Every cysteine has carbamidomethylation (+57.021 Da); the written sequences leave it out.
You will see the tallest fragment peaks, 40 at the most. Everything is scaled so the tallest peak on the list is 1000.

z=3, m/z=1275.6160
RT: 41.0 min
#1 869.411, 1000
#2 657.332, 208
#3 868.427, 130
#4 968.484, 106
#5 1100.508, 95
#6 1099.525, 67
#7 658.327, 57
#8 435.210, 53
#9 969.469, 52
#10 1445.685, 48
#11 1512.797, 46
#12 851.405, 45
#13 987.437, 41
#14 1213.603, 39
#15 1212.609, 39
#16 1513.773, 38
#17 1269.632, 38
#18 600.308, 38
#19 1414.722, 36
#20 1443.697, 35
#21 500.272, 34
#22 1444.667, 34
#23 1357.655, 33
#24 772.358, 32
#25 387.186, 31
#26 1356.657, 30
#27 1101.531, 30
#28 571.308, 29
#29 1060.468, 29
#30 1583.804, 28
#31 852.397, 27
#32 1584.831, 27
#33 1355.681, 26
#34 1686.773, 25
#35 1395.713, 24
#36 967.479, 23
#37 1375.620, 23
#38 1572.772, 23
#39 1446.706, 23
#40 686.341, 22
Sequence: LSDALANGDEILSLVAGSAVNQDGASSGLMVPN[+0.9840]GPAQER
Confidence: 90%
Other possibilities: none close
Modified residues: deamidation on N33 | Elemental formula: C159H262N46O61S | Calculated monoisotopic mass: 3823.8534 Da | Explained intensity: 69% | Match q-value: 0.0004 | Source protein: Polyketide synthase (MXAN_4528, Q1D3S7) | Location: 284-322 | Order not fixed by the main ion series: L1-A4, N7-I11, S13-Q22, D23-A25, G28-M30, P35-R39
Marked peaks:
387.186	b4
435.210	y8(2+)
500.272	b5
571.308	b6
600.308	y5
657.332	y6
772.358	y7
851.405	y8-H2O
869.411	y8
968.484	y9
1099.525	b11
1212.609	b12
1213.603	b12 iso1
1269.632	y12
1356.657	y13
1357.655	y13 iso1
1395.713	b14-NH3
1443.697	y14
1686.773	y17

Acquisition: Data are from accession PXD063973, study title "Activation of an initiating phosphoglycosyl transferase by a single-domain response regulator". In terms of species, the sample is from Myxococcus xanthus DK 1622. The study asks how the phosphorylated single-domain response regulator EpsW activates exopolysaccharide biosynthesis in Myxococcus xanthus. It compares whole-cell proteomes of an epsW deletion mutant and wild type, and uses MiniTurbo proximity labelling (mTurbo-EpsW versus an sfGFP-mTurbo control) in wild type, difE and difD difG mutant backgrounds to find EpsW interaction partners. Recorded for this sample: strain: DK1622 background; material: cells. The proteins were cleaved with trypsin. Fragmentation: HCD; instrument: Orbitrap Exploris 480.